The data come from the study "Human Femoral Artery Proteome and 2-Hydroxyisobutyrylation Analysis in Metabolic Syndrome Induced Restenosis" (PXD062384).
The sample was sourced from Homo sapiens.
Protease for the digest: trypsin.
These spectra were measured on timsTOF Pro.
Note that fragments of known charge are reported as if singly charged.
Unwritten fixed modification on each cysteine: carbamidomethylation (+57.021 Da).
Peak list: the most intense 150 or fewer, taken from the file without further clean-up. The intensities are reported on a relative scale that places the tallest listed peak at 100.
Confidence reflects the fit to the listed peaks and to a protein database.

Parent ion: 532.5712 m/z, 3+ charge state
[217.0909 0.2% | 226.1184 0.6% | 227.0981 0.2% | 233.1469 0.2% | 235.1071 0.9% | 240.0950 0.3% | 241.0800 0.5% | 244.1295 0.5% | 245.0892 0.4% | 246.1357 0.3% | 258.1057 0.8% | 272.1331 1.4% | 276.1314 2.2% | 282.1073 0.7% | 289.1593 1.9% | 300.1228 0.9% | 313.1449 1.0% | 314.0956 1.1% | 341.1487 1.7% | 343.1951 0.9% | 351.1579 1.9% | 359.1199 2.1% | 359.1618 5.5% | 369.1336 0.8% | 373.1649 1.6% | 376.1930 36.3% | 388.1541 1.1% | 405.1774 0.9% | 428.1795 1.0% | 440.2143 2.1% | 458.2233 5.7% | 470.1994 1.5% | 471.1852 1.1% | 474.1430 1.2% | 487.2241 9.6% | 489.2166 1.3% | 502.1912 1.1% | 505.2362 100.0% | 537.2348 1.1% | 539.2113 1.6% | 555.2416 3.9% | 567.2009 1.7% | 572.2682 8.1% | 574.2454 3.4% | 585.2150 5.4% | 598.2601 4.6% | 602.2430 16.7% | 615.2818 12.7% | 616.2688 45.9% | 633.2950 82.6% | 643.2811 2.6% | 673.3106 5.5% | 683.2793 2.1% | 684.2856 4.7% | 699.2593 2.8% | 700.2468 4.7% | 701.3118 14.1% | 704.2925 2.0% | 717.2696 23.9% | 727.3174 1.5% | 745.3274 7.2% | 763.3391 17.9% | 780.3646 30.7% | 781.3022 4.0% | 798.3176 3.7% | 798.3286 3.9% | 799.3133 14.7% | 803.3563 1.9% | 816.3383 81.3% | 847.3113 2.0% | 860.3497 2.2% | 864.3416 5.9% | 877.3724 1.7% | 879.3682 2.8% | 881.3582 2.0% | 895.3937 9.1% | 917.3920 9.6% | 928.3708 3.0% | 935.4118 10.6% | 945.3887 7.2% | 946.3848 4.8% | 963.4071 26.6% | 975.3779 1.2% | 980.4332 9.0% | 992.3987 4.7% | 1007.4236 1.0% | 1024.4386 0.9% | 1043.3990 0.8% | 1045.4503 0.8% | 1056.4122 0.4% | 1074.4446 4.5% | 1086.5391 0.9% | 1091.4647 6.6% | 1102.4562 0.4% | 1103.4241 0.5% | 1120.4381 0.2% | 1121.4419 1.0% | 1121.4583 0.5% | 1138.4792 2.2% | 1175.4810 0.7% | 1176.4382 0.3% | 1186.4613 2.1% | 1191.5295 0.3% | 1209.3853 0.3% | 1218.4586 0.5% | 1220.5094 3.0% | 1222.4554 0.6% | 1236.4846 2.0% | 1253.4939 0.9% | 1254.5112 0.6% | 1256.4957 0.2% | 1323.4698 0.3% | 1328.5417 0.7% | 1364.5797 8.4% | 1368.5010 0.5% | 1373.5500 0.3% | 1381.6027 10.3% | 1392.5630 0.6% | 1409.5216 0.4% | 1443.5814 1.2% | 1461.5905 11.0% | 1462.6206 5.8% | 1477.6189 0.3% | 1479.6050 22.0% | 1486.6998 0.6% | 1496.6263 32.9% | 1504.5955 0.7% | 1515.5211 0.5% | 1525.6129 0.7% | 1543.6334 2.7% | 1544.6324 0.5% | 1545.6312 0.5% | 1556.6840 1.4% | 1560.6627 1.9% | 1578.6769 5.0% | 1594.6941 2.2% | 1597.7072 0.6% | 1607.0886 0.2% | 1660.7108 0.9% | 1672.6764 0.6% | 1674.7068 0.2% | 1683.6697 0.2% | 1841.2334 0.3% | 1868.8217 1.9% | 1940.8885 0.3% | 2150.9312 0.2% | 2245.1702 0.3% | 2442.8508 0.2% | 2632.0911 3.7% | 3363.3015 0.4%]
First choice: VDKDNEDFQESNR
ID confidence: high, 99%
Modified residues: none; Chemical formula: C64H98N20O28; Mass error: +3.6 ppm; Bond coverage: 11 of 12; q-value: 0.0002; From protein: Ceruloplasmin (CP, P00450); Location: 246-258; Taxon: Homo sapiens
Matched peaks: y4 at 505.2362; y5 at 633.2950; b7 at 816.3383; y5-NH3 at 616.2688; y3 at 376.1930; y12 at 1496.6263; y6 at 780.3646; b8 at 963.4071; y12-NH3 at 1479.6050; y6-NH3 at 763.3391; b10-NH3^2 at 602.2430; b7-NH3 at 799.3133; b6 at 701.3118; y5-H2O at 615.2818; a8 at 935.4118; y11 at 1381.6027; y4-H2O at 487.2241; y7 at 895.3937; y11-NH3 at 1364.5797; b5 at 572.2682; b8-H2O at 945.3887; b9 at 1091.4647; b4 at 458.2233; b8-H2O M+1 at 946.3848; b6-NH3 at 684.2856; b9-NH3 at 1074.4446; b7-H2O at 798.3286; b5-NH3 at 555.2416; b10 at 1220.5094; y9 at 1138.4792; internal-DNE at 359.1199; b4-H2O at 440.2143; y10-NH3 at 1236.4846; b6^2 at 351.1579; y2 at 289.1593; y7-H2O at 877.3724; y2-NH3 at 272.1331; b9-H2O^2 at 537.2348; b3 at 343.1951; y10 at 1253.4939; internal-FQE at 405.1774; y8 at 1024.4386; internal-DK at 244.1295; y9-NH3 at 1121.4583